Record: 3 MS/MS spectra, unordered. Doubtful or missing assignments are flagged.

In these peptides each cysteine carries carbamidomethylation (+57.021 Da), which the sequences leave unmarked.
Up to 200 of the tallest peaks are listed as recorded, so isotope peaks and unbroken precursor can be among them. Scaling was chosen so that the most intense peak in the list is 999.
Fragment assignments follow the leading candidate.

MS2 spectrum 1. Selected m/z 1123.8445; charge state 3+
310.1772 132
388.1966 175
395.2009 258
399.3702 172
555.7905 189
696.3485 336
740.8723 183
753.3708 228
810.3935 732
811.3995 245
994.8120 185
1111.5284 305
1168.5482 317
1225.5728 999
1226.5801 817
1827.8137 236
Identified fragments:
395.2009 y3
696.3485 y6
753.3708 y7
810.3935 y8
1111.5284 y11
1168.5482 y12
1225.5728 y13
1827.8137 y20-NH3
811.3995 y8 isotope
1226.5801 y13 isotope
Top hit: ASSGVGLGFGAGGCPSYGFGGPGFGGPGFGGPGFGYR (about even)

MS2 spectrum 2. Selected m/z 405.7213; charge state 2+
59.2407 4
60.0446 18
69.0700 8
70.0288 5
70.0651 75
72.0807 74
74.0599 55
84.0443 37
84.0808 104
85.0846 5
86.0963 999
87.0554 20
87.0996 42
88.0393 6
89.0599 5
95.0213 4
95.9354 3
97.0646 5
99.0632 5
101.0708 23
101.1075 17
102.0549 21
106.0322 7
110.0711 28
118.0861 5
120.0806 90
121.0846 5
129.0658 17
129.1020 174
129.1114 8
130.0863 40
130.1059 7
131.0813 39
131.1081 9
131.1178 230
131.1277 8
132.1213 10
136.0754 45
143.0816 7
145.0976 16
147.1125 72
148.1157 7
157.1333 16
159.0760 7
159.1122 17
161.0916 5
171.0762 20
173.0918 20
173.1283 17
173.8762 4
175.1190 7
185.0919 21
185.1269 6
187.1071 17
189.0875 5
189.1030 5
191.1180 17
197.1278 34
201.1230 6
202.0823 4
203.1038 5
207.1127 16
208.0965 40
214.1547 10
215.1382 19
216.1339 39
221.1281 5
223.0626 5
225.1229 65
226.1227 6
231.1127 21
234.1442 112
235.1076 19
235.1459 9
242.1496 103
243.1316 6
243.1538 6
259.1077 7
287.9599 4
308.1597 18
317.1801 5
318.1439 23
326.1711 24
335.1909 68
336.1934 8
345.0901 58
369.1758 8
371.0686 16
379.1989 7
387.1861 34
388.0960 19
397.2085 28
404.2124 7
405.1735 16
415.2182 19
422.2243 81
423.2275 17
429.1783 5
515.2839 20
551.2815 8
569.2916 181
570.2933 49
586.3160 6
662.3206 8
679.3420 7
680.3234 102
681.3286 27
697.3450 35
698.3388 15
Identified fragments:
147.1125 y1
234.1442 y2
335.1909 y3
422.2243 y4
569.2916 y5
697.3450 y6
242.1496 b2
129.1020 y1-H2O
130.0863 y1-NH3
216.1339 y2-H2O
317.1801 y3-H2O
404.2124 y4-H2O
203.1038 y4-NH3^2+
551.2815 y5-H2O
679.3420 y6-H2O
680.3234 y6-NH3
225.1229 b2-NH3
214.1547 a2
397.2085 p-NH3^2+
161.0916 int. ST-CO
171.0762 int. ST-H2O
189.0875 int. ST
207.1127 int. FS-CO
235.1076 int. FS
60.0446 immonium S
74.0599 immonium T
84.0443 immonium Q-NH3
84.0808 immonium K-NH3
86.0963 immonium L/I
101.0708 immonium Q
101.1075 immonium K
120.0806 immonium F
85.0846 immonium K-NH3 isotope
87.0996 immonium L/I isotope
121.0846 immonium F isotope
130.1059 y1-H2O isotope
148.1157 y1 isotope
235.1459 y2 isotope
243.1538 b2 isotope
336.1934 y3 isotope
423.2275 y4 isotope
570.2933 y5 isotope
681.3286 y6-NH3 isotope
Top hit: LQFSTSK (almost certain)
Formula: C36H59N9O12; Bond coverage: 6 of 6; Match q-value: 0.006

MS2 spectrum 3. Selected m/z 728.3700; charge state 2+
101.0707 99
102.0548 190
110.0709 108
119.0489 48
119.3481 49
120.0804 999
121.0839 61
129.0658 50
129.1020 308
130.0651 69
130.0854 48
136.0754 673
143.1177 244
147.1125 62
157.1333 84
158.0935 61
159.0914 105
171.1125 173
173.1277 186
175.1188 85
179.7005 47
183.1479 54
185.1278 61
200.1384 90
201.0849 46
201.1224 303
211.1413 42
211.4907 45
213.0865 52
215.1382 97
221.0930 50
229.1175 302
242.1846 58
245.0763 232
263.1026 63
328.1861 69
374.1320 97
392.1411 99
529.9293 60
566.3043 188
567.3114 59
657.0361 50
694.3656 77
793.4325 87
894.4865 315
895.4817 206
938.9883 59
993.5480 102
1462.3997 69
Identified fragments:
175.1188 y1
566.3043 y4
694.3656 y5
793.4325 y6
894.4865 y7
993.5480 y8
245.0763 b2
392.1411 b3
158.0935 y1-NH3
374.1320 b3-H2O
102.0548 a1
101.0707 immonium Q
120.0804 immonium F
121.0839 immonium F isotope
567.3114 y4 isotope
Top hit: EDFAVTVQPFFR (almost certain)
Formula: C69H98N16O19; Bond coverage: 8 of 11; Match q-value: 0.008

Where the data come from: Taxonomy: Mus musculus. Proteins were subjected to digestion with trypsin. Acquired on Q Exactive.